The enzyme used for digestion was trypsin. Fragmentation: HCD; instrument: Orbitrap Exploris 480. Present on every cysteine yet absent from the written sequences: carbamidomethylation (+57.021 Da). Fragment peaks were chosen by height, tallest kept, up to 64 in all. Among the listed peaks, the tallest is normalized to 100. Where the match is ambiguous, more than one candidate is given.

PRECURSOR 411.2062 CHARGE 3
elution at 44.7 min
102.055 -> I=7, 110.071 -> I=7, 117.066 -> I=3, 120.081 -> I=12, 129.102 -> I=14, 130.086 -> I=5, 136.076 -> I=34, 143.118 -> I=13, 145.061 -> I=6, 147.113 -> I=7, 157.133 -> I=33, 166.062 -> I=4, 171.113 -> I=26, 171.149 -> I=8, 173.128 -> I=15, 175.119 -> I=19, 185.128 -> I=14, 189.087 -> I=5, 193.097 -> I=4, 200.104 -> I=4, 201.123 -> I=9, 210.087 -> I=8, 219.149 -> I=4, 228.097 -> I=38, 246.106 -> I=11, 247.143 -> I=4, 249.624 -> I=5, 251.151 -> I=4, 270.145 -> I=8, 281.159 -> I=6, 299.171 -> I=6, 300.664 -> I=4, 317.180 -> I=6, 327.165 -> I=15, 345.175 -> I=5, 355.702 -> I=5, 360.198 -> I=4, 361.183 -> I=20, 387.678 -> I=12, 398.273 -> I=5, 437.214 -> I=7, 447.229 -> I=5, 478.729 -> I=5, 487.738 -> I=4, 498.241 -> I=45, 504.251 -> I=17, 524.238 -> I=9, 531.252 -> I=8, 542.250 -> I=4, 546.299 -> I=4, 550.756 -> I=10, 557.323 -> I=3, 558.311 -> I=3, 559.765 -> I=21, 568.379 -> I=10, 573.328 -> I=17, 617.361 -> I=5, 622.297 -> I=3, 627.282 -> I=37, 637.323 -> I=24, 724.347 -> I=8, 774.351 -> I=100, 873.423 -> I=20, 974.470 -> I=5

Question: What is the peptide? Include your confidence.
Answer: IGSTVFEHGER 99%

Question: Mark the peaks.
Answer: 102.055 = Imm-E; 110.071 = Imm-H; 117.066 = internal GS-CO; 120.081 = Imm-F; 143.118 = a2; 145.061 = internal GS; 171.113 = b2; 173.128 = internal TV-CO; 175.119 = y1; 189.087 = internal ST; 201.123 = internal TV; 219.149 = internal VF-CO; 228.097 = internal GST-H2O; 246.106 = internal GST; 247.143 = internal VF; 249.624 = y4++; 345.175 = internal GSTV; 361.183 = y3; 387.678 = y6++; 437.214 = y7++; 478.729 = y8-H2O++; 487.738 = y8++; 498.241 = y4; 531.252 = y9++; 550.756 = y10-H2O++; 559.765 = y10++; 627.282 = y5; 774.351 = y6; 873.423 = y7; 974.470 = y8

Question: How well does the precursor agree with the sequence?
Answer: Calc. m/z 411.2070, error -2.1 ppm.

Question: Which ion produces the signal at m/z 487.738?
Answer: The signal at m/z 487.738 corresponds to y8++, namely the last 8 residues (TVFEHGER), charge 2+.